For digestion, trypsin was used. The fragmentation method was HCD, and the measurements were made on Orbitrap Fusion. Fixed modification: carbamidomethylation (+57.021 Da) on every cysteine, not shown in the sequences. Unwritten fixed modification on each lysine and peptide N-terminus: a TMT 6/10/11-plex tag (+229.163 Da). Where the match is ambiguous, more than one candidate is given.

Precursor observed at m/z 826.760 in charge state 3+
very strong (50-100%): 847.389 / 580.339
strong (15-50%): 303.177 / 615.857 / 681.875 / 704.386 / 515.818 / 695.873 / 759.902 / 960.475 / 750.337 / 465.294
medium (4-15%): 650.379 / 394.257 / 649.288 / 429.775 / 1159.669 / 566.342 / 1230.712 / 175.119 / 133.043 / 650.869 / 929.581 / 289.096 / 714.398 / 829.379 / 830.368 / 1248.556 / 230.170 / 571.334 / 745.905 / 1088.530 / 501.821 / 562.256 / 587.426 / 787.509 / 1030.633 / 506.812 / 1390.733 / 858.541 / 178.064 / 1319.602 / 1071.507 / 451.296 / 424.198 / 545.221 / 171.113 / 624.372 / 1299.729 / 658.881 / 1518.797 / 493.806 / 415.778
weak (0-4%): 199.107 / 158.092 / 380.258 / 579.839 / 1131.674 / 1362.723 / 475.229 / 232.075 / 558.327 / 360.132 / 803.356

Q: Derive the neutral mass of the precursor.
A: 2477.258 Da, found by subtracting 1.00728 from the m/z and multiplying the difference by 3.

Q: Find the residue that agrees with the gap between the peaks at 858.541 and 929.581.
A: A gap of 71.040 fits alanine (A), residue mass 71.037.

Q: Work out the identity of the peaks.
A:
imm. C(cam) 133.043
y(1)-NH3 158.092
internal-PT-CO 171.113
y(1) 175.119
internal-PT 199.107
cleaved tag 230.170
internal-AC 232.075
internal-CQ 289.096
y(3) 303.177
internal-ACQ 360.132
b(3)++ 394.257
y(9)++ 424.198
b(4)++ 429.775
b(5)++ 465.294
y(5) 475.229
b(6)-H2O++ 506.812
b(6)++ 515.818
internal-PTSSGD 545.221
y(6) 562.256
b(7)-H2O++ 571.334
b(7)++ 580.339
b(1) 587.426
b(8)++ 615.857
y(7) 649.288
b(9)++ 695.873
y(8) 750.337
b(10)++ 759.902
b(3) 787.509
y(9)-H2O 829.379
y(9)-NH3 830.368
y(9) 847.389
b(4) 858.541
b(5) 929.581
y(10) 960.475
b(6) 1030.633
y(11)-NH3 1071.507
y(11) 1088.530
a(7) 1131.674
b(7) 1159.669
b(8) 1230.712
y(12) 1248.556
y(13) 1319.602
b(9) 1390.733
b(10) 1518.797

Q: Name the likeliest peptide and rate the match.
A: KAEAATEACQLPTSSGDAGR
Confidence in the match: 99%

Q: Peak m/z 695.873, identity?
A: The peak at m/z 695.873 is assigned to b(9)++, which represents the first 9 residues (KAEAATEAC), charge 2+.

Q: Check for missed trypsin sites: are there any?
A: 1, located after K1.

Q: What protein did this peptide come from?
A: DCN1-like protein 3 (DCUN1D3, Q8IWE4), residues 58 to 77.